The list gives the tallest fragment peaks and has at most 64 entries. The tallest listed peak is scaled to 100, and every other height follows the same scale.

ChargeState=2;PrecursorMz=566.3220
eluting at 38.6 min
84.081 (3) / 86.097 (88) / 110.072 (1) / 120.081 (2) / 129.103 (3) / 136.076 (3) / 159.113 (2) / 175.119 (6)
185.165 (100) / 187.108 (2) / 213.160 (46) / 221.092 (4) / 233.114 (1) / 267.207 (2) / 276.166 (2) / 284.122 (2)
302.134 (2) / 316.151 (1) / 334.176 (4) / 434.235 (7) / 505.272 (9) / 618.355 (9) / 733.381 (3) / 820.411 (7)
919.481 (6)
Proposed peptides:
  VIVSDLAGTTR	70%
  VIVSDIAGTTR	30%
These differ only by I and L, which have the same mass.
Peak labels, taking the likeliest candidate: y1 175.119 | y2 276.166 | y4 434.235 | y5 505.272 | y6 618.355 | y7 733.381 | y8 820.411 | y9 919.481 | b2 213.160 | a2 185.165 | int VS-CO 159.113 | int VS 187.108 | int VSD-H2O 284.122 | int VSD 302.134 | int SDL 316.151 | imm(L/I) 86.097

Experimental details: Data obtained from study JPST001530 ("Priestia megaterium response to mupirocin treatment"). The sample is from Priestia megaterium NBRC 15308 = ATCC 14581. Experimental condition: strain: NBRC 15308 (ATCC 14581). The sample was digested using trypsin. Tandem mass spectra were obtained on Q Exactive.